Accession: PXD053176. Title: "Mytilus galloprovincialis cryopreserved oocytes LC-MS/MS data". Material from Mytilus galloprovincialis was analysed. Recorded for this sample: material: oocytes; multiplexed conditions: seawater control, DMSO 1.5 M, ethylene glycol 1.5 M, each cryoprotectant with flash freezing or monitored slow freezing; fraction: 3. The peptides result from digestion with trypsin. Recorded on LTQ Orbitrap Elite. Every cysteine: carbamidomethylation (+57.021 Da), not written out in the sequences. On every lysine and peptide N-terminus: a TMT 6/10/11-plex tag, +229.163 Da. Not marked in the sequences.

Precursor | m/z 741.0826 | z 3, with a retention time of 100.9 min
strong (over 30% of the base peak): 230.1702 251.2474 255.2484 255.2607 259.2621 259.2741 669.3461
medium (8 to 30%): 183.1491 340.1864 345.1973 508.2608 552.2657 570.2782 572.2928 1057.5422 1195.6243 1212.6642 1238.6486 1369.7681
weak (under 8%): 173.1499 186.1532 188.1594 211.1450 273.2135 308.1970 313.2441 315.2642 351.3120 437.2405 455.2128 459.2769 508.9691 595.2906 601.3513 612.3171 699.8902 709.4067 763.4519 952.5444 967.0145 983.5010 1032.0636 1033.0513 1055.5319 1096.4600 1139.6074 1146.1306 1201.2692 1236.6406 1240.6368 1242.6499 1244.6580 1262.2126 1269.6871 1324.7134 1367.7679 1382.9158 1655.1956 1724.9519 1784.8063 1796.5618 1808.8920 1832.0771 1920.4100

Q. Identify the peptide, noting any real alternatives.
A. DYSKGEGKPPIEDV (very high, 99%)

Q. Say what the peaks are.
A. y5 (572.29) | y6 (669.35) | y9 (1212.66) | y10 (1269.69) | b1 (345.20) | b2 (508.26) | b3 (595.29) | b4 (952.54) | b7 (1195.62) | intact tag (230.17)

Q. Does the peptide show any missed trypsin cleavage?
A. 1, after K4.

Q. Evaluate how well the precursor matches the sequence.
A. Error +0.6 ppm vs. calculated m/z 741.0822.